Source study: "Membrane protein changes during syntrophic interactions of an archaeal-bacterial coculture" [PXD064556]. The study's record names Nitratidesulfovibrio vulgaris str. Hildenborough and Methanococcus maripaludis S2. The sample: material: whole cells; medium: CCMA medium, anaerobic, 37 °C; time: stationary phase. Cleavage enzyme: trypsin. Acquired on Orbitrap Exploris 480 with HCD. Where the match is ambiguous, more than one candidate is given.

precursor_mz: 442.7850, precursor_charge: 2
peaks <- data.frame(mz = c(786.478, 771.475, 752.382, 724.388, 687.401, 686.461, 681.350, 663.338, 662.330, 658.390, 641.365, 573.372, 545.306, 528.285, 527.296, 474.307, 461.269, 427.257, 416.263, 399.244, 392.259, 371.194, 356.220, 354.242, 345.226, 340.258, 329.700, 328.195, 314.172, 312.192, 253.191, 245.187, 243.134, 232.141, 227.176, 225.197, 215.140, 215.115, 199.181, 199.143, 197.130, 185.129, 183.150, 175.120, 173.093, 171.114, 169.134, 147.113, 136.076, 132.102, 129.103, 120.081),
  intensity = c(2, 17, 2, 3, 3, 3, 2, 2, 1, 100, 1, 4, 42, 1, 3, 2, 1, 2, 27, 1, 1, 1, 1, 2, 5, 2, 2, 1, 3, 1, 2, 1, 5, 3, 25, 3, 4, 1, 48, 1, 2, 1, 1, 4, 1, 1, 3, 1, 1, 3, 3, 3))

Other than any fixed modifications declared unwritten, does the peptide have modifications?
None to report.

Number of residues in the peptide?
Residue count: 8.

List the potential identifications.
#1 LLLEALGR, probability 99%

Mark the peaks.
171.114  LG internal
175.120  y1
185.129  AL internal
199.181  a2
215.115  y2-NH3
215.140  LE-CO internal
227.176  b2
232.141  y2
243.134  LE internal
314.172  LEA internal
329.700  y6 2+
340.258  b3
345.226  y3
356.220  LLE internal
371.194  EALG internal
416.263  y4
427.257  LLEA internal
527.296  y5-H2O
528.285  y5-NH3
545.306  y5
641.365  y6-NH3
658.390  y6
771.475  y7

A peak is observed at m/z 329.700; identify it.
m/z: 329.700 | Ion: y6 2+ | Description: the last 6 residues (LEALGR), charge 2+